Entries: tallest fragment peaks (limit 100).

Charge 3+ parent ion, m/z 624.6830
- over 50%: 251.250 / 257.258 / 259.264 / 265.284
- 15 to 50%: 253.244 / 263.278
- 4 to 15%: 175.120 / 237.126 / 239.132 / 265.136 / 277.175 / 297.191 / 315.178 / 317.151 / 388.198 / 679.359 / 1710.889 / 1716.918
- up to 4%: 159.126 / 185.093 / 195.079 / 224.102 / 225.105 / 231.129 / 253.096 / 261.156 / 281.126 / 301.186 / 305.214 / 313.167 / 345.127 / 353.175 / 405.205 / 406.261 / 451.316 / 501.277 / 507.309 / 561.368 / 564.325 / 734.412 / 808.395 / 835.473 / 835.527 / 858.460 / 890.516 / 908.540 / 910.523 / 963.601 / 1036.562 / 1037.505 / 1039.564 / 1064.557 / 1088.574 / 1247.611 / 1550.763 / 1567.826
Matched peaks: y1 175.12; y4 835.53; y6 963.60; b1 406.26; b2 507.31; b3 564.33; b4 679.36; b5 808.40; b8 1037.51; intact tag 305.21
Leading candidate: [TMTpro]-TTGDETGAK[TMTpro]VER (fairly confident)
Molecular formula: C66[13C]14H136N18[15N]4O28
Precursor mass error: +1.4 ppm
Intensity explained: 5%

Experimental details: The biological source of the sample is Cricetulus griseus. Recorded for this sample: run type: fraction series; strain: CHO-K1 GS; material: cells; extract: tryptic peptides, high pH reversed-phase fraction; fraction: fraction 2. Peptides were generated by digestion with trypsin. Acquired on timsTOF Pro.